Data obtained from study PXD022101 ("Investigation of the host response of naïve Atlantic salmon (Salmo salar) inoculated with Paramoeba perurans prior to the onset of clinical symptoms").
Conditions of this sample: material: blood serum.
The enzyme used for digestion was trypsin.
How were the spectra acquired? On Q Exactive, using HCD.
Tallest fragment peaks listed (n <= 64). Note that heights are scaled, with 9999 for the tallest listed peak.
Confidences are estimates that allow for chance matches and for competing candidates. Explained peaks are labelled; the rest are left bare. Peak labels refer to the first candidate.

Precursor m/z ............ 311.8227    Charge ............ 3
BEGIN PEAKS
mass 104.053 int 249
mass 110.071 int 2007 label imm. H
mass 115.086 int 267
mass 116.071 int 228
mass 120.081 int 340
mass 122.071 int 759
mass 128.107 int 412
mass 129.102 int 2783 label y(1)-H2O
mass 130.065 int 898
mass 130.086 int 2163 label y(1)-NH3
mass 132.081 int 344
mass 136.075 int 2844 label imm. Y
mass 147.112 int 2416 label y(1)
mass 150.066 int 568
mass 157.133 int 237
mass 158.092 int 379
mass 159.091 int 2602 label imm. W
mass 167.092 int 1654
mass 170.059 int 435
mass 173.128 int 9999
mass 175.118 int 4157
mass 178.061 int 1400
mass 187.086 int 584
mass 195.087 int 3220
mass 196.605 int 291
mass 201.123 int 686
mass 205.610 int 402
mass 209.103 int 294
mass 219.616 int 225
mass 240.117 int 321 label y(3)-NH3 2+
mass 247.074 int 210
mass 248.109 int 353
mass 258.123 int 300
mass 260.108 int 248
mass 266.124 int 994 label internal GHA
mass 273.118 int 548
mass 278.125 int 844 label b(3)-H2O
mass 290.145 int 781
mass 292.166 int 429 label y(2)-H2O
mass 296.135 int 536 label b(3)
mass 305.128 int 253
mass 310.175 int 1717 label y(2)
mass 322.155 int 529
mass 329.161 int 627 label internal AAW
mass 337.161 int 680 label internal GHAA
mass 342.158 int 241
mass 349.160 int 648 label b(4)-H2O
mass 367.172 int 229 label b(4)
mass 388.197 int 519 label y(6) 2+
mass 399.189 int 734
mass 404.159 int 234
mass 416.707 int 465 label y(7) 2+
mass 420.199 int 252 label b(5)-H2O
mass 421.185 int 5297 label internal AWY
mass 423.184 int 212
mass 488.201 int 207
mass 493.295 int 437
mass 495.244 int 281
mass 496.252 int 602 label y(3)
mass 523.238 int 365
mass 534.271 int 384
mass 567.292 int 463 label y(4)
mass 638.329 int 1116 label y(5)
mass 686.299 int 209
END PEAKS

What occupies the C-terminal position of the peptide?
The residue is lysine (K).

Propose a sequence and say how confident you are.
TGHAAWYK
Chance of being right: 0.99
Other candidates: none found

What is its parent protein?
Lectin (LOC106597314, A0A1S3QVR5), residues 41 to 48.